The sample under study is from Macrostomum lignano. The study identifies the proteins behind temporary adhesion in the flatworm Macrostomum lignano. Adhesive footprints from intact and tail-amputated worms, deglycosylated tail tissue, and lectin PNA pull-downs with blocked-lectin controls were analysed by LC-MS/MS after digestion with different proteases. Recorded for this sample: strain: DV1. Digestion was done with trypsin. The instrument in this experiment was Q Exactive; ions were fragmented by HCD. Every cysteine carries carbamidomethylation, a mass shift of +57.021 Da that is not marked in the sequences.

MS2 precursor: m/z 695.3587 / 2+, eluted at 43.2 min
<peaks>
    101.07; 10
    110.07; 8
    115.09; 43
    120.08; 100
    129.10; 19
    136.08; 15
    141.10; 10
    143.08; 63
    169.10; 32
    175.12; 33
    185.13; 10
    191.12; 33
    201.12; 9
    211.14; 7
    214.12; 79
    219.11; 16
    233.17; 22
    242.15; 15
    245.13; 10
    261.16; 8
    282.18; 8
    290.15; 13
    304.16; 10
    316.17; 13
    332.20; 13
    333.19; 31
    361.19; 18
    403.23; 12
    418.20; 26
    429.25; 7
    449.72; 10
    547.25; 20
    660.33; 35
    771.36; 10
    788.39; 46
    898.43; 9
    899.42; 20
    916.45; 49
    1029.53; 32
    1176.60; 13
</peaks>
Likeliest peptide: AAAFLQQLENER (99%)
Theoretical neutral mass: 1388.7048 Da
Explained intensity: 84%
Bond coverage: 10 of 11
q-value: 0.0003
Neutral mass: 1388.703 Da
Identified fragments:
- 101.07: imm Q
- 115.09: a2
- 120.08: imm F
- 143.08: b2
- 175.12: y1
- 191.12: int(AF-CO)
- 214.12: b3
- 219.11: int(AF)
- 233.17: int(FL-CO)
- 242.15: int(LQ)
- 261.16: int(FL)
- 290.15: int(AAF)
- 304.16: y2
- 332.20: int(AFL)
- 333.19: a4
- 361.19: b4
- 403.23: int(AAFL)
- 418.20: y3
- 449.72: y7-H2O++
- 547.25: y4
- 660.33: y5
- 771.36: y6-NH3
- 788.39: y6
- 898.43: y7-H2O
- 899.42: y7-NH3
- 916.45: y7
- 1029.53: y8
- 1176.60: y9